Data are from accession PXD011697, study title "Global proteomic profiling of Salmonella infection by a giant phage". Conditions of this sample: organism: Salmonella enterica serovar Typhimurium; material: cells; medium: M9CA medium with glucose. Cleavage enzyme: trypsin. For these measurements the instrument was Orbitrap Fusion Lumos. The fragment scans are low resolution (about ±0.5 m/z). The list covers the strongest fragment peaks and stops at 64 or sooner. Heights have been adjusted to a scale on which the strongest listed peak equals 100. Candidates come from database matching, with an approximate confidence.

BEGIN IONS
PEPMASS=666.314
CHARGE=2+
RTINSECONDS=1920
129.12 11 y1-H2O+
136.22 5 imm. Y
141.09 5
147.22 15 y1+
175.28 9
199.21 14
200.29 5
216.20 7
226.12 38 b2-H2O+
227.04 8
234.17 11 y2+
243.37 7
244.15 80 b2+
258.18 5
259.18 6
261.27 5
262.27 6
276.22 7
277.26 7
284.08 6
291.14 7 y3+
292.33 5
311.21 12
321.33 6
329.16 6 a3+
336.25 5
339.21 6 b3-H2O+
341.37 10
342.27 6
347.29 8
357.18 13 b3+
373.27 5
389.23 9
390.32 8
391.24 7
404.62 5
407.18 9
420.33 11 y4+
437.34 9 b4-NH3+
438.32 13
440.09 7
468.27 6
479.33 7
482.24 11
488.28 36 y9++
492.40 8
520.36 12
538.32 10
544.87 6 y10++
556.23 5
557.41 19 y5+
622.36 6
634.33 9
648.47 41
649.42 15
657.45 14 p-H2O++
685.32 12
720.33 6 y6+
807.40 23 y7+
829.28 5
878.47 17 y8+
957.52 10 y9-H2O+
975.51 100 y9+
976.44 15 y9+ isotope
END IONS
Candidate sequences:
1) ENLPASYHEGSK, 0.99
Elemental formula: C57H86N16O21; Theoretical neutral mass: 1330.6153 Da; Matched intensity: 56%; Order not fixed by the main ion series: E1-N2